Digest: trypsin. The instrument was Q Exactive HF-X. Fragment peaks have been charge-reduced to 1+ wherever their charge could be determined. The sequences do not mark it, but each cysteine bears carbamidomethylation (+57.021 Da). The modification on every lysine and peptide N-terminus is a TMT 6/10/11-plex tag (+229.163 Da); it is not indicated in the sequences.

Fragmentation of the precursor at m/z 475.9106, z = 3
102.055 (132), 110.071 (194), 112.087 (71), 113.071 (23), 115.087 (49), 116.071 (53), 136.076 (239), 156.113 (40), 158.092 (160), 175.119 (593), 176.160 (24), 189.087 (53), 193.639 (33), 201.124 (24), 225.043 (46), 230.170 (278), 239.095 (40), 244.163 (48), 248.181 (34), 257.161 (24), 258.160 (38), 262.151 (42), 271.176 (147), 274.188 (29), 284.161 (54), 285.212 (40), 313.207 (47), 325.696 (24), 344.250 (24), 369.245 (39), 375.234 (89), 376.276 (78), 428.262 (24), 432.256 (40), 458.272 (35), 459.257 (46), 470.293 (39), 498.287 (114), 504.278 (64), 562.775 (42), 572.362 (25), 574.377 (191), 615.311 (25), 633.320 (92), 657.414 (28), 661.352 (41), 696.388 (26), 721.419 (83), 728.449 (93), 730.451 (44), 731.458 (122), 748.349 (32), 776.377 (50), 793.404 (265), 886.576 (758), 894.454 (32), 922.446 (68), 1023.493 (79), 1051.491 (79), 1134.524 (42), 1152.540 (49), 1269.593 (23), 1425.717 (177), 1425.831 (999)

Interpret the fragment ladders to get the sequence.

Precursor neutral mass is 1424.710 Da (m/z 475.9106, charge state 3+).

y-ion ladder, read starting at the C-terminus, from H2O plus a proton (19.018):
y1 175.119: +156.101 = R
y2 274.188: +99.069 = V
y3 375.234: +101.046 = T
y4 504.278: +129.044 = E
y5 633.320: +129.042 = E
y6 748.349: +115.029 = D
Spacing between the final y ion and MH+: 677.37 = a gap, left open

b series, N-terminal end first, starting from the mass of a proton (1.007):
b(n) 793.404: +792.397 = a gap, left open
b(n) 922.446: +129.042 = E
b(n) 1051.491: +129.045 = E
b(n) 1152.540: +101.049 = T
(MH+ - H2O) less the final b ion: 255.17 = a gap that may be R + V (this step gives no order)

Partial sequence: <gap 677.37>DEETVR.

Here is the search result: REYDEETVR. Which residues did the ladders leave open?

677.37 Da is (tmt)-REY, whose residues add up to 677.370.
Whole peptide: calculated 1424.710 Da, measured 1424.710.

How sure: 99%
What each peak is: 102.055 imm E, 112.087 imm R-NH3, 136.076 imm Y, 158.092 y1-NH3, 175.119 y1, 193.639 b1 2+, 230.170 tag ion, 257.161 y2-NH3, 258.160 b2 2+, 274.188 y2, 375.234 y3, 498.287 b2-NH3, 504.278 y4, 615.311 y5-H2O, 633.320 y5, 661.352 b3-NH3, 748.349 y6, 776.377 b4-NH3, 793.404 b4, 894.454 a5, 922.446 b5, 1023.493 a6, 1051.491 b6, 1134.524 b7-H2O, 1152.540 b7, 1425.717 parent